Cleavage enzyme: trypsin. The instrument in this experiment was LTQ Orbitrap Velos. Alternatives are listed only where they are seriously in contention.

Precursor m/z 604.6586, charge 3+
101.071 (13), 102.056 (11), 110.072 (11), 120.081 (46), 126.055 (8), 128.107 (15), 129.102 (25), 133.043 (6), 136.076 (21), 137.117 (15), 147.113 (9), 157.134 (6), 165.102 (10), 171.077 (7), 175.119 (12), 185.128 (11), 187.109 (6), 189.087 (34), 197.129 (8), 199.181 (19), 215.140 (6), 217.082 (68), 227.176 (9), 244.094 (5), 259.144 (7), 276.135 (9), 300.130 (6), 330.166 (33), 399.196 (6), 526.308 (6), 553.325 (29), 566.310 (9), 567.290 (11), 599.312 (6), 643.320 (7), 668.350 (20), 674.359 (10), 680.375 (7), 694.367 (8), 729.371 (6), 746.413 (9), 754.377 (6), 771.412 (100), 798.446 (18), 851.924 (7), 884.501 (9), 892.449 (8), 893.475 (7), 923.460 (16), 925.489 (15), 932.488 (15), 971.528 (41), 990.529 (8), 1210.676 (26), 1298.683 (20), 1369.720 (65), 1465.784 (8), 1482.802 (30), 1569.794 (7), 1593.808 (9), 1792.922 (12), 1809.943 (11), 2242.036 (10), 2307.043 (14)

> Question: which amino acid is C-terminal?
The residue is lysine (K).

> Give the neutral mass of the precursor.
Taking the proton mass 1.00728 off the m/z and then multiplying by 3 gives 1810.954 Da.

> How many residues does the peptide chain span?
Residues: 17.

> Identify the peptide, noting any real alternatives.
1) SELIANNVSLPGGEQRK (prob. 99%)

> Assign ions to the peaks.
- immonium Q, 101.07
- immonium E, 102.06
- y1-H2O, 129.10
- y1, 147.11
- internal IA-CO, 157.13
- internal IA, 185.13
- internal VS, 187.11
- a2, 189.09
- internal LI-CO, 199.18
- b2, 217.08
- internal LI, 227.18
- internal GGE, 244.09
- internal ANN, 300.13
- b3, 330.17
- y6, 674.36
- y7, 771.41
- y15++, 798.45
- y8, 884.50
- y9, 971.53
- y12, 1298.68
- y13, 1369.72
- y14-NH3, 1465.78
- y14, 1482.80

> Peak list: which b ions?
b2 and b3.

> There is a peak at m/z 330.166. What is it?
What appears at m/z 330.166 is b3, namely the first 3 residues (SEL), charge 1+.

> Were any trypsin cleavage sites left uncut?
1, C-terminal to R16.

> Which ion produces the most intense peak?
The peak at m/z 771.412 comes from y7, that is, the last 7 residues (PGGEQRK), charge 1+.